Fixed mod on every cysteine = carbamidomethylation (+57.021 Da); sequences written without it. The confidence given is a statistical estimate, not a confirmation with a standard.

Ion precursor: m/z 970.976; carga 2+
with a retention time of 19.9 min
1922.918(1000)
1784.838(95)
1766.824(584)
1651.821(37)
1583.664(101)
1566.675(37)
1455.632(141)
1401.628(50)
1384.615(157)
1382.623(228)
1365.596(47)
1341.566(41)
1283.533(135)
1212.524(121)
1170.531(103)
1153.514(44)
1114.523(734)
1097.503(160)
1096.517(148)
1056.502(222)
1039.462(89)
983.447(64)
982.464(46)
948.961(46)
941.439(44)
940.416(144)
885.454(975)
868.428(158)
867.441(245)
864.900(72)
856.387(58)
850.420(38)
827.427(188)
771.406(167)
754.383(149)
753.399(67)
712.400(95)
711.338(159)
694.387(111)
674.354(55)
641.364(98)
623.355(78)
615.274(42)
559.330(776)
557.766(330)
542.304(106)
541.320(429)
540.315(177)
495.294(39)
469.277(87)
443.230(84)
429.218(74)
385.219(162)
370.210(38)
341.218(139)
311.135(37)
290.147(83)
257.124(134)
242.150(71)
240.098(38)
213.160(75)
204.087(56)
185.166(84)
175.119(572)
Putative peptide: VLQQATADNDNPDIRDR
Confidence in the match: 99%
PTMs: none
Formula: C78H129N27O31
Monoisotopic mass: 1939.9348 Da
Cleavages seen: 13 of 16
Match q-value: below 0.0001
Protein match: AP complex subunit beta (SMACR_06034, A0A8S8ZAG0)
Species: Sordaria macrospora
Order taken from the database: V1-L2, N9-D10, I14-R15
Fragment assignments: {"175.119": "y1", "185.166": "a2", "213.160": "b2", "242.150": "int(LQ)", "257.124": "int(QQ)", "290.147": "y2", "341.218": "b3", "370.210": "int(LQQ)", "385.219": "int(DIR)", "429.218": "y3-NH3", "469.277": "b4", "540.315": "b5", "541.320": "y4-H2O", "542.304": "y4-NH3", "557.766": "y9^2", "559.330": "y4", "615.274": "y10^2", "623.355": "b6-H2O", "641.364": "b6", "674.354": "y5", "694.387": "b7-H2O", "712.400": "b7", "753.399": "y6-H2O", "754.383": "y6-NH3", "771.406": "y6", "827.427": "b8", "856.387": "y15-NH3^2", "864.900": "y15^2", "867.441": "y7-H2O", "868.428": "y7-NH3", "885.454": "y7", "982.464": "y8-H2O", "983.447": "y8-NH3", "1039.462": "b10-NH3", "1056.502": "b10", "1096.517": "y9-H2O", "1097.503": "y9-NH3", "1114.523": "y9", "1153.514": "b11-NH3", "1170.531": "b11", "1212.524": "y10-NH3", "1365.596": "b13-NH3", "1382.623": "b13", "1384.615": "y12-NH3", "1401.628": "y12", "1455.632": "y13-NH3", "1651.821": "b15", "1766.824": "b16"}

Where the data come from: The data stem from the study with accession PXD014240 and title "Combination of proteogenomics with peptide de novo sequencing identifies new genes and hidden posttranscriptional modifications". The material is from Sordaria macrospora. Protease for the digest: trypsin.